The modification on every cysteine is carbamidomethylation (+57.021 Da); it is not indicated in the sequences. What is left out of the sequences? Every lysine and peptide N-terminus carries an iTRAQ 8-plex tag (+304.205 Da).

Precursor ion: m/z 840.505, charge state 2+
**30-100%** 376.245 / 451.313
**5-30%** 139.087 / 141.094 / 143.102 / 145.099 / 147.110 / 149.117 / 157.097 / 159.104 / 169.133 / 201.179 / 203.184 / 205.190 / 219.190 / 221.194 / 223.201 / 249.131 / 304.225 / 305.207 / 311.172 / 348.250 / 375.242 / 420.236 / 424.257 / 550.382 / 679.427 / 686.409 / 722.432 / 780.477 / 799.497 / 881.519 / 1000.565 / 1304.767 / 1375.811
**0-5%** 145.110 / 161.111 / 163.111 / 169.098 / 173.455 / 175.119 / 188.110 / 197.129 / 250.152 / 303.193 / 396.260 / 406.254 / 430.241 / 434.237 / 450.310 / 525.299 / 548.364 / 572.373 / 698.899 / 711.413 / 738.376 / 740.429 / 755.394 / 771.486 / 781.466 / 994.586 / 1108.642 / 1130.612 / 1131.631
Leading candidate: APVNITTEVK [almost certain, 99%]
Elemental formula: C61[13C]14H130N18[15N]2O22 | Theoretical neutral mass: 1679.0079 Da | Intensity explained: 42% | Cleavages seen: 8 of 9 | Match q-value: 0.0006 | Observed mass: 1678.995 Da | Peptide ends: one end was not made by the enzyme | Residues whose order the peaks leave open: P2-V3
Marked peaks: b1+ = 376.25 | y1+ = 451.31 | PVN internal = 311.17 | y9+ = 1304.77 | y2+ = 550.38 | b4+ = 686.41 | y5+ = 881.52 | a1+ = 348.25 | y4+ = 780.48 | y3+ = 679.43 | b5+ = 799.50 | b3+ = 572.37 | y7+ = 1108.64 | b8+ = 1130.61 | y6+ = 994.59 | PVNIT internal = 525.30

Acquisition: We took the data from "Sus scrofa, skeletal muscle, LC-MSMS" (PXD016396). Species sampled: Sus scrofa domesticus. Sample details: run type: fraction series; strain: Duroc x Landrace x Large White crossbred; material: longissimus dorsi skeletal muscle; multiplexed diets: control (1.31% lysine), lysine deficiency (0.83% lysine), lysine rescue, pooled reference; fraction: 14. Protease for the digest: trypsin. How were the spectra acquired? On Orbitrap Fusion, using HCD.